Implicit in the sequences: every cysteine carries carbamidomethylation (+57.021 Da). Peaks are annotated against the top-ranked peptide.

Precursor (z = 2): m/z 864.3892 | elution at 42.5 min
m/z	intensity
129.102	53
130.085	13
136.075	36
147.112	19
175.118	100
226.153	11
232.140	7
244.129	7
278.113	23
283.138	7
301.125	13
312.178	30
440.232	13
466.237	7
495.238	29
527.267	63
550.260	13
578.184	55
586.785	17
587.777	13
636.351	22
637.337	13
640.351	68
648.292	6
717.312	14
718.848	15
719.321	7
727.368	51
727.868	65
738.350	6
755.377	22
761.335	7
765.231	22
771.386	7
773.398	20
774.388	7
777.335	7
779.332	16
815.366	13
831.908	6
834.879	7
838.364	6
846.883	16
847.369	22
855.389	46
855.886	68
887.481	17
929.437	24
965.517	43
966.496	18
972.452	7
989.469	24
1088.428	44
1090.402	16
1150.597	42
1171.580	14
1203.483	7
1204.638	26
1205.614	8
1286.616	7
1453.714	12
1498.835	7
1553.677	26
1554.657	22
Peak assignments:
y1 +R	175.118
y2 +H	312.178
y3 +Q	440.232
y4 +S	527.267
y5 +I	640.351
y6 +D	755.377
y8 +PI	965.517
y10 +GQ	1150.597
b2 +YN	278.113
b4 +YD(na)	578.184
b9	1088.428
b13^2+	777.335
y6-NH3	738.350
p-H2O^2+	855.389
GQP internal	283.138
ISQH internal	466.237
Imm-Y	136.075
p-H2O^2+ 13C	855.886
Top hit: YNYDGQPIDISQHR and a sodium ion in place of a proton (+21.982 Da), position not fixed by the fragments
ID confidence: 0.90
Runners-up: -
Source protein: Uncharacterized protein (A0A7M7G0T6)
Residues: 537-550

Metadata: The sample analysed here came from Nasonia vitripennis. Peptides were produced with trypsin as the protease. Tandem mass spectra were obtained on Q Exactive HF.